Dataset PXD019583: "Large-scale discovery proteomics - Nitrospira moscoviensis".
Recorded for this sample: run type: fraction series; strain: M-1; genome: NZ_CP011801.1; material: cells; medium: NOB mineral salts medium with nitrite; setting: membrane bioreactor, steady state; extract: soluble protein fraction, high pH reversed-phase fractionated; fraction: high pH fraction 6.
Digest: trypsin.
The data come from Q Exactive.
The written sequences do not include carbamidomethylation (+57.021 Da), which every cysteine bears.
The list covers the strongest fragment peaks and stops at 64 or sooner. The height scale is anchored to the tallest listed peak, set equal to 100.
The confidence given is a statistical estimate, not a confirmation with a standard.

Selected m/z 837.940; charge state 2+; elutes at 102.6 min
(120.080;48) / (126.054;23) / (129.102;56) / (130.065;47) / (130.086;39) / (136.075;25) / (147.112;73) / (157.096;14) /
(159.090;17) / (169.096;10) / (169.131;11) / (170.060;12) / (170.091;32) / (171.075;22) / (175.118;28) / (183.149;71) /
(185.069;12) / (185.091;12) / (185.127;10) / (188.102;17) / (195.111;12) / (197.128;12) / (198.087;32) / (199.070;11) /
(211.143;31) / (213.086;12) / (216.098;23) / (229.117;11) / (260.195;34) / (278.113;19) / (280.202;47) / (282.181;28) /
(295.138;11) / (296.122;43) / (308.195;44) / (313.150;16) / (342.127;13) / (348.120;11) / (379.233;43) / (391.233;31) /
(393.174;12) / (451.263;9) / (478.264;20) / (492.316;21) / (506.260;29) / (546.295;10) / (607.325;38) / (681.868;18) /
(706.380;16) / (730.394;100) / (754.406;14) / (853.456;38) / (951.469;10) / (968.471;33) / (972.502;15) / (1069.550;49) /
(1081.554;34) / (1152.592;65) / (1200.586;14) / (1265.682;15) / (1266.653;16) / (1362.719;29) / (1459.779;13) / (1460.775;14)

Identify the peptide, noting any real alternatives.
QSPPIALDFVTDMLK 99%

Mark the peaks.
| m/z | ion |
|---|---|
| 730.394 | y13(2+) |
| 147.112 | y1 |
| 183.149 | internal PI-CO |
| 1152.592 | y10 |
| 129.102 | y1-H2O |
| 120.080 | immonium F |
| 308.195 | internal PPI |
| 379.233 | internal PPIA |
| 296.122 | b3-NH3 |
| 130.086 | y1-NH3 |
| 853.456 | y7 |
| 260.195 | y2 |
| 1081.554 | y9 |
| 968.471 | y8 |
| 198.087 | b2-H2O |
| 211.143 | internal PI |
| 391.233 | y3 |
| 506.260 | y4 |
| 1362.719 | y12 |
| 282.181 | internal PIA |
| 216.098 | b2 |
| 492.316 | internal PPIAL |
| 681.868 | y12(2+) |
| 188.102 | a2 |
| 706.380 | y6 |
| 313.150 | b3 |
| 1265.682 | y11 |
| 1460.775 | y13+i |
| 157.096 | internal SP-CO |
| 1459.779 | y13 |
| 185.091 | internal SP |
| 195.111 | internal PP |
| 393.174 | b4-NH3 |
| 348.120 | internal TDM |
| 295.138 | b3-H2O |
| 199.070 | b2-NH3 |
| 229.117 | internal LD |
| 185.127 | internal IA |

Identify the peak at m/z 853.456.
The signal at m/z 853.456 corresponds to y7, namely the last 7 residues (FVTDMLK), charge 1+.

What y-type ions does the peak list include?
y1, y2, y3, y4, y6, y7, y8, y9, y10, y11, y12 and y13.

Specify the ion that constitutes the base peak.
m/z 730.394 is labelled y13(2+), which refers to the last 13 residues (PPIALDFVTDMLK), charge 2+.

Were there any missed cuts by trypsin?
None were missed.